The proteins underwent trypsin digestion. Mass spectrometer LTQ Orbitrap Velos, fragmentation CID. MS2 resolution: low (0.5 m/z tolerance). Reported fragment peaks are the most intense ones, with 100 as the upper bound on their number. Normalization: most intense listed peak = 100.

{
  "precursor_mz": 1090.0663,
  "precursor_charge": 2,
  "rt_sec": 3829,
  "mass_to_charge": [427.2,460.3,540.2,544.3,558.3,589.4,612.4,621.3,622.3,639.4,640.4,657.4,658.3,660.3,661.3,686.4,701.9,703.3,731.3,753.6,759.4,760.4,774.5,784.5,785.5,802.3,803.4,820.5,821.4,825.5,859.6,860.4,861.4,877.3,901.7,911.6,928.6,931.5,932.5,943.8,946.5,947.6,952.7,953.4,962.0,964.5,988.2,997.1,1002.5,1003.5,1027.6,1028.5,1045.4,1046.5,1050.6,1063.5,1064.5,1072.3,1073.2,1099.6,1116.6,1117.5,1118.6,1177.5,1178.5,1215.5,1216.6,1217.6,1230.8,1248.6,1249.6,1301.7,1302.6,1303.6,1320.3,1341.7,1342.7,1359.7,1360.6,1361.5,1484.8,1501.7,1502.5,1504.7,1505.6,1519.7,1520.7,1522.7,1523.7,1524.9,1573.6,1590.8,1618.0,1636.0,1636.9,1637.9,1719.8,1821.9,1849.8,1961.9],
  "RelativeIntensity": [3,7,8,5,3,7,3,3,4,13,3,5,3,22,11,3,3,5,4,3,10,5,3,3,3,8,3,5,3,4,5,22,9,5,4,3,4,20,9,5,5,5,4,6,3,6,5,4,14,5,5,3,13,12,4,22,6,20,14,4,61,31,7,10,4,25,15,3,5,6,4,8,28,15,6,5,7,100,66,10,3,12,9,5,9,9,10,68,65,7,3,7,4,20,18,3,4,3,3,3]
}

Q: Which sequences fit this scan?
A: VSATGQLYGSVNAATVAEELAK (99%)

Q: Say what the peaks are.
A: 460.3 y4 | 544.3 b6 | 589.4 y5 | 639.4 b7-H2O | 657.4 b7 | 660.3 y6 | 661.3 y6 M+1 | 759.4 y7 | 760.4 y7 M+1 | 802.3 b8-H2O | 820.5 b8 | 821.4 b8 M+1 | 860.4 y8 | 861.4 y8 M+1 | 877.3 b9 | 931.5 y9 | 932.5 y9 M+1 | 946.5 b10-H2O | 964.5 b10 | 997.1 y20++ | 1002.5 y10 | 1003.5 y10 M+1 | 1045.4 b11-H2O | 1063.5 b11 | 1064.5 b11 M+1 | 1099.6 y11-NH3 | 1116.6 y11 | 1117.5 y11 M+1 | 1177.5 b12 | 1178.5 b12 M+1 | 1215.5 y12 | 1216.6 y12 M+1 | 1248.6 b13 | 1249.6 b13 M+1 | 1301.7 b14-H2O | 1302.6 y13 or b14-NH3 | 1341.7 y14-H2O | 1342.7 y14-NH3 | 1359.7 y14 | 1360.6 y14 M+1 | 1501.7 b16-H2O | 1502.5 b16-H2O M+1 | 1504.7 y15-H2O | 1519.7 b16 | 1520.7 b16 M+1 | 1522.7 y15 | 1523.7 y15 M+1 | 1590.8 b17 | 1636.0 y16 | 1636.9 y16 M+1 | 1719.8 b18 | 1961.9 b20

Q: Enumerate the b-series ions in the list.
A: b6, b7, b8, b9, b10, b11, b12, b13, b16, b17, b18 and b20.

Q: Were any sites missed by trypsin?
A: No missed sites.

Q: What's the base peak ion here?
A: Identity of m/z 1359.7: y14 - the last 14 residues (GSVNAATVAEELAK), charge 1+.

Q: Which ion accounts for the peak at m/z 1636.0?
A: Identity of m/z 1636.0: y16 - the last 16 residues (LYGSVNAATVAEELAK), charge 1+.